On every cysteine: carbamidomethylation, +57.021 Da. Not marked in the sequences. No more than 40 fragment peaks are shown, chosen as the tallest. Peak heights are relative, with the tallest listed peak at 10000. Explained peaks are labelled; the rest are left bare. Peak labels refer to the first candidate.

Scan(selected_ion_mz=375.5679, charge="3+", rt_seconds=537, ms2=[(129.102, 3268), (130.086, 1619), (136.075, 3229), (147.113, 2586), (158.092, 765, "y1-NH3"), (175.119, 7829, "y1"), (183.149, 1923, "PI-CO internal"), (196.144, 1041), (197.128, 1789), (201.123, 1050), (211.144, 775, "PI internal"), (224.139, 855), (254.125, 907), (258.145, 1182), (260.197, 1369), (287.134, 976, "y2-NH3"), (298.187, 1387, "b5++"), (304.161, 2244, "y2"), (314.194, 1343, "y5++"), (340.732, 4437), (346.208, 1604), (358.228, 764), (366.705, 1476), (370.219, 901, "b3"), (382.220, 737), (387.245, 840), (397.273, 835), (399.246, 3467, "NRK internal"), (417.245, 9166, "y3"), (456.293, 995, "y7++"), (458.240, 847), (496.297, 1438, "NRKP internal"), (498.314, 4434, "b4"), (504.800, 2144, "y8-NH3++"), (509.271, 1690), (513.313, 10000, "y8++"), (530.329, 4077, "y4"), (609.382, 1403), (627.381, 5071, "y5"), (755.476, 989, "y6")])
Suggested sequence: VNRKPIIER - 99%
Mods: none
Precursor error: -0.6 ppm
Share of listed intensity explained: 64%
Residues whose order the peaks leave open: none

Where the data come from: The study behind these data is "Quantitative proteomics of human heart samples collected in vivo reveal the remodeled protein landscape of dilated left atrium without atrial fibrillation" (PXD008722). The sample under study is from Homo sapiens. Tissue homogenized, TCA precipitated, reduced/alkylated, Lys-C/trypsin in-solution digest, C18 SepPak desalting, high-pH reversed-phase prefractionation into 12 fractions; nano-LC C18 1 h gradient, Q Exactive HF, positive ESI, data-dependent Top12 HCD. Experimental condition: material: right atrium biopsy; clinical group: mitral valve regurgitation; fraction: 5. Enzyme used for proteolysis: trypsin. Acquired with HCD fragmentation.